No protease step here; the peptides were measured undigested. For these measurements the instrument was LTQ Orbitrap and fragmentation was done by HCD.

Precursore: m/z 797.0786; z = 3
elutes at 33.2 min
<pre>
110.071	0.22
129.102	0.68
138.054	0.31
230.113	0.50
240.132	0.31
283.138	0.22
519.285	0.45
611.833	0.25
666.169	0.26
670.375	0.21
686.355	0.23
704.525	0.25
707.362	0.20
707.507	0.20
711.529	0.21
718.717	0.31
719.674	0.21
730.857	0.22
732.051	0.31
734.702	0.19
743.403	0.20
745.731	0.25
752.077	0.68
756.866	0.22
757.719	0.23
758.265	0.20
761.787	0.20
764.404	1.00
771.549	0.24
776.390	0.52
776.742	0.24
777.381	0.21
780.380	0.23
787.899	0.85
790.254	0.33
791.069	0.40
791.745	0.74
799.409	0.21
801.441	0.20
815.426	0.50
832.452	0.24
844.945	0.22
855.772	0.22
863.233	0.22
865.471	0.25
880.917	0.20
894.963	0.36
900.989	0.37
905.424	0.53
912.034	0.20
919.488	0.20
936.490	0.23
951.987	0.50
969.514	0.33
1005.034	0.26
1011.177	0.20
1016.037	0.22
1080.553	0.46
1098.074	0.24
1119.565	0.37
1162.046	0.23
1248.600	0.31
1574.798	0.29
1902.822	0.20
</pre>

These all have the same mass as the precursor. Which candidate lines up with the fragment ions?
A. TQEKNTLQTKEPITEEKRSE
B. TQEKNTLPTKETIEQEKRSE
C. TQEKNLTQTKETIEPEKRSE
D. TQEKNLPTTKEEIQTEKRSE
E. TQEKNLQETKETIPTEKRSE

B, that is, TQEKNTLPTKETIEQEKRSE. Looking at matched b and y ions, we get 10 for A, 14 for B, 9 for C, 8 for D and 6 for E.

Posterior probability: 99%
Labelled peaks: 519.285: y4, 776.390: y6, 905.424: y7, 1119.565: y9, 1248.600: y10, 1574.798: y13, 787.899: y13 2+, 894.963: y15 2+, 951.987: y16 2+, 1016.037: y17 2+, 1080.553: y18 2+, 230.113: b2, 815.426: b7, 686.355: b12 2+, 730.857: y12-NH3 2+, 791.069: precursor-H2O 3+, 670.375: int PTKETI